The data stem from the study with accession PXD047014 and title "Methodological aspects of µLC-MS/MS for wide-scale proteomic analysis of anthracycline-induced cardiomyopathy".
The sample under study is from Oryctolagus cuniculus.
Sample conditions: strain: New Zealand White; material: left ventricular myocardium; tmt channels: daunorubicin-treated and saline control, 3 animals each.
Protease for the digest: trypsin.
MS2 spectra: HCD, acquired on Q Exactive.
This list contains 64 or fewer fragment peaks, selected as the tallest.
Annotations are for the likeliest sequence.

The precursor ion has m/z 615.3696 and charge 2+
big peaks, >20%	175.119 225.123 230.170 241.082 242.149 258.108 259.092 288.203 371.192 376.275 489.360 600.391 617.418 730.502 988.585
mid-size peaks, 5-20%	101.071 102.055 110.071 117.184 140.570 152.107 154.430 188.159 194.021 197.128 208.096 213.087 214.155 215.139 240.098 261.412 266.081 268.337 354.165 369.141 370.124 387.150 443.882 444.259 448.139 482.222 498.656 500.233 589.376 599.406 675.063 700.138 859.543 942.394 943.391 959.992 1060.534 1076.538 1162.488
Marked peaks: 101.071 imm. Q, 102.055 imm. E, 214.155 a2, 225.123 b2-NH3, 230.170 tag ion, 240.098 internal-QE-H2O, 241.082 internal-EE-H2O, 242.149 b2, 258.108 internal-QE, 259.092 internal-EE, 354.165 b3-NH3, 369.141 internal-QEE-H2O, 371.192 b3, 376.275 y1, 387.150 internal-QEE, 482.222 b4-H2O, 489.360 y2, 500.233 b4, 599.406 y3-H2O, 600.391 y3-NH3, 617.418 y3, 730.502 y4, 859.543 y5, 988.585 y6
ID: LQEEIQLK[+229.1629] (99%)
Modifications: a TMT 6/10/11-plex tag on K8
Molecular formula: C52[13C]4H97N12[15N]O17
Error: +1.3 ppm
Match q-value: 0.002
Observed mass: 1228.725 Da